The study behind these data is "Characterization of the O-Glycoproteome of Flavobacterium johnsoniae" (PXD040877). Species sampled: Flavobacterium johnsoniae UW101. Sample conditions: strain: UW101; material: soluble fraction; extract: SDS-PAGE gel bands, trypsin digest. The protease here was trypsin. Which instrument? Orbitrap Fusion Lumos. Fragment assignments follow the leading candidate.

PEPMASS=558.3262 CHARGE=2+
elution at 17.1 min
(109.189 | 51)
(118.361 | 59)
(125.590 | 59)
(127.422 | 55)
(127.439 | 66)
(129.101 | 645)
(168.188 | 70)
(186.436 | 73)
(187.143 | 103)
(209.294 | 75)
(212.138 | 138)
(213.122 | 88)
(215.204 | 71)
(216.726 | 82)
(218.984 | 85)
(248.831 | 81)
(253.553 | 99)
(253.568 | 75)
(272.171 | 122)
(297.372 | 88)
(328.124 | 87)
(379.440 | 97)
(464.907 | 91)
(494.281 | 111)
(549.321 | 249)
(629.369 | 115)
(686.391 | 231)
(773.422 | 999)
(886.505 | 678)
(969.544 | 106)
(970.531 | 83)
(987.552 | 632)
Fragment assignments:
212.138  b2-H2O
213.122  b2-NH3
272.171  y2
494.281  y10(2+)
549.321  p-H2O(2+)
629.369  y6
686.391  y7
773.422  y8
886.505  y9
969.544  y10-H2O
970.531  y10-NH3
987.552  y10
Best candidate: KTISGSAAKPR (0.99)
Mods: none
Molecular formula: C47H86N16O15
Calculated monoisotopic mass: 1114.6459 Da
Precursor mass error: -7.2 ppm
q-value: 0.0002
Species: Flavobacterium johnsoniae
Observed mass: 1114.638 Da